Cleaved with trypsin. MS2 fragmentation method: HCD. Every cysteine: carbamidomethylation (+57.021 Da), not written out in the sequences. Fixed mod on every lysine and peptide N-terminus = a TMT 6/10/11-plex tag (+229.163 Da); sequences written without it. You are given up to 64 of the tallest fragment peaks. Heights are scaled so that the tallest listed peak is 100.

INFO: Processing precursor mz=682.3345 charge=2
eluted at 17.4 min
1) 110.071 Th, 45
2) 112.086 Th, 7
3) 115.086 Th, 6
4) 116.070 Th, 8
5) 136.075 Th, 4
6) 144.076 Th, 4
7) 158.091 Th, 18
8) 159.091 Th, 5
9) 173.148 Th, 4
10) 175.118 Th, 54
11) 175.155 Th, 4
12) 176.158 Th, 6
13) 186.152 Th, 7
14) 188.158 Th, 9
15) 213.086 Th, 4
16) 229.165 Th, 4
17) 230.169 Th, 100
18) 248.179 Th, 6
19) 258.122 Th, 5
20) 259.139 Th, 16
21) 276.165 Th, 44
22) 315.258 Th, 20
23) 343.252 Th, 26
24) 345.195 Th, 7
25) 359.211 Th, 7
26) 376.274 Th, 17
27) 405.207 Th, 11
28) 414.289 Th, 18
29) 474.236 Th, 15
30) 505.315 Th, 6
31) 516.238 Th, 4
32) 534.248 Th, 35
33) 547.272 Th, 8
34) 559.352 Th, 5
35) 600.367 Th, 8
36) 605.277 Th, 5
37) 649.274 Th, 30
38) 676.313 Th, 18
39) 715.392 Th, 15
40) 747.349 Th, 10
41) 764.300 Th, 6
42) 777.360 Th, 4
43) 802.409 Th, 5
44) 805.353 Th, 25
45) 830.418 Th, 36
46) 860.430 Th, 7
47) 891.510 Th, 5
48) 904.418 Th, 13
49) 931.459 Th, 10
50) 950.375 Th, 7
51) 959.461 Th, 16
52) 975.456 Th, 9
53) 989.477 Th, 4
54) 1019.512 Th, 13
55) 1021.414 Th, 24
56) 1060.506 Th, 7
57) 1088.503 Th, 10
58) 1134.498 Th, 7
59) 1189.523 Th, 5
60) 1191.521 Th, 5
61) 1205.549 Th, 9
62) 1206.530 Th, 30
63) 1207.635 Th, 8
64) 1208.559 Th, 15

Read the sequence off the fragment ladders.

For the precursor at m/z 682.3345 in charge state 2+, the neutral mass is 1362.654 Da.

y ladder, read from the C-terminal end, beginning with water plus a proton (19.018):
y1 175.118: +156.100 = R
y2 276.165: +101.047 = T
y3 405.207: +129.042 = E
y4 534.248: +129.041 = E
y5 649.274: +115.026 = D
y6 764.300: +115.026 = D
y7 950.375: +186.075 = W
y8 1021.414: +71.039 = A
Final y -> MH+: 342.25 = L/I with the terminal +229.16

We read the b series from the N-terminus, starting from a proton (1.007):
b1 343.252: +342.245 = L/I with the terminal +229.16
b2 414.289: +71.037 = A
b3 600.367: +186.078 = W
b4 715.392: +115.025 = D
b5 830.418: +115.026 = D
b6 959.461: +129.043 = E
b7 1088.503: +129.042 = E
From the final b ion to the full peptide (MH+, water subtracted): 257.15 = tentatively R + T, order unknown

So the match is IAWDDEETR, and its mass works out to 1362.662 Da. Telling L from I takes more than these masses.

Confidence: almost certain
Labelled peaks: tag ion 230.169, y1+ 175.118, y2+ 276.165, b5+ 830.418, y4+ 534.248, y5+ 649.274, b1+ 343.252, y8+ 1021.414, a1+ 315.258, y1-NH3+ 158.091, b2+ 414.289, b6+ 959.461, y2-NH3+ 259.139, b4+ 715.392, y3+ 405.207, b7+ 1088.503, a6+ 931.459, b3+ 600.367, R-NH3 immonium 112.086, a7+ 1060.506, y7+ 950.375, y6+ 764.300, W immonium 159.091, AW internal 258.122, y4-H2O+ 516.238
Another precursor seems to contribute: EDMAALEK, charge 2, m/z 682.87; its peaks: y1+ 376.274, b2+ 474.236, y2+ 505.315, b3+ 605.277, b4+ 676.313, b5+ 747.349, b6+ 860.430, y6+ 891.510, b7+ 989.477